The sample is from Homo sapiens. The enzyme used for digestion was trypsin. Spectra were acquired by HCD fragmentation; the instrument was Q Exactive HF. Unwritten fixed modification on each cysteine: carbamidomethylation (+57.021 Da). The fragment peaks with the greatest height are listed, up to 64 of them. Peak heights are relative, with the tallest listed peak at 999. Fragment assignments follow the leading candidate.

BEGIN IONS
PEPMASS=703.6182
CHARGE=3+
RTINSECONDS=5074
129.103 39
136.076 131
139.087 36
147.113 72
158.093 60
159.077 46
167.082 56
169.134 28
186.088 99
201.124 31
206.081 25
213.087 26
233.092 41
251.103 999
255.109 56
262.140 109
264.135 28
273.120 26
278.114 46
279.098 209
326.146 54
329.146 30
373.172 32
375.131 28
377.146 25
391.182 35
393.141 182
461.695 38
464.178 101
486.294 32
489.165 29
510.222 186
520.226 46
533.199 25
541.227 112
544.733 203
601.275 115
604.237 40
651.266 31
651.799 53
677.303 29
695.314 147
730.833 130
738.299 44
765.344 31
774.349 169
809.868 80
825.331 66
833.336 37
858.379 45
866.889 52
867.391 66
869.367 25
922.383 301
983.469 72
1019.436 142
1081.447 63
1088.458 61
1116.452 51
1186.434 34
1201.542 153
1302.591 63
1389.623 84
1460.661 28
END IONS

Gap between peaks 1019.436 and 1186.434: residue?
The two peaks differ by 166.998; this matches serine (S) with phosphorylation, residue mass 166.998.

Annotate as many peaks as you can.
147.113: y1
262.140: y2
391.182: y3
520.226: y4
651.266: y5
738.299: y6
825.331: y7
922.383: y8
461.695: y8++
1019.436: y9
510.222: y9++
1186.434: y10
279.098: b2
393.141: b3
464.178: b4
129.103: y1-H2O
373.172: y3-H2O
1088.458: y10-H3PO4
544.733: y10-H3PO4++
1201.542: y11-H3PO4
601.275: y11-H3PO4++
1302.591: y12-H3PO4
651.799: y12-H3PO4++
1389.623: y13-H3PO4
695.314: y13-H3PO4++
1460.661: y14-H3PO4
730.833: y14-H3PO4++
774.349: y15-H3PO4++
809.868: y16-H3PO4++
866.889: y17-H3PO4++
375.131: b3-H2O
533.199: b5-H2O
604.237: b6-H2O
251.103: a2
158.093: internal NA-CO
159.077: internal AS
186.088: internal NA
255.109: internal NAS-H2O
273.120: internal NAS
278.114: internal YN
136.076: imm. Y
867.391: y17-H3PO4++ M+1

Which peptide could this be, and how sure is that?
DYNASASTIS[+79.9663]PPSSMEEDK
Assignment confidence: 0.99

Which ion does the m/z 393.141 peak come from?
m/z 393.141 is labelled b3, which refers to the first 3 residues (DYN), charge 1+.

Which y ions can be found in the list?
y1, y2, y3, y4, y5, y6, y7, y8, y9 and y10.